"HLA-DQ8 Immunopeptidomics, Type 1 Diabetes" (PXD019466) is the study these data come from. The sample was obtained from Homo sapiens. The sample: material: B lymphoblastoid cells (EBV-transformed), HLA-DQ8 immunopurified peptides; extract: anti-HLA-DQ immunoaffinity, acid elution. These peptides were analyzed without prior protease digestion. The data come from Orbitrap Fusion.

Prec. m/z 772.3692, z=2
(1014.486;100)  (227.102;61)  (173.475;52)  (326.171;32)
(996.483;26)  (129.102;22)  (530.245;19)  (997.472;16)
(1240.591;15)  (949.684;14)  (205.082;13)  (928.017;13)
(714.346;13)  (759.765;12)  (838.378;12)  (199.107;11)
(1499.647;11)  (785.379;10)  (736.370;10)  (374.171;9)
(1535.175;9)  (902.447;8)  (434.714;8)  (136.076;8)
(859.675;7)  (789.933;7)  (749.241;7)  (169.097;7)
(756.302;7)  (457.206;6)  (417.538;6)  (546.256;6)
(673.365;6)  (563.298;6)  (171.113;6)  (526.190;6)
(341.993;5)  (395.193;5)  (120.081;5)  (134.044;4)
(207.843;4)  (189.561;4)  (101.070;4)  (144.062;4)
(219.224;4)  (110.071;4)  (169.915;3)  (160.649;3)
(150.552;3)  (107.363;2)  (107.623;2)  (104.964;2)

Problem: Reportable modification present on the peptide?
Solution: No, none to report.

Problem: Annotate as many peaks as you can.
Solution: y1 +D = 134.044; y2 +A = 205.082; y5 +PEV = 530.245; b2 +AP = 169.097; b7 = 714.346; b8 +A = 785.379; b10 +TQ = 1014.486; b12 +PE = 1240.591; b10-H2O = 996.483; b10-NH3 = 997.472; internal PEV = 326.171; internal PEF = 374.171; internal PAPE = 395.193; internal PEFTA = 546.256; imm Q = 101.070; imm F = 120.081

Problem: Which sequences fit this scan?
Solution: APAPEFTATQPEVAD
Match confidence: 99%
Also possible: none found

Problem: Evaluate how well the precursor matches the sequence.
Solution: The calculated value is m/z 772.3674, and the resulting error is +2.4 ppm.

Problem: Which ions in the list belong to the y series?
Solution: y1, y2 and y5.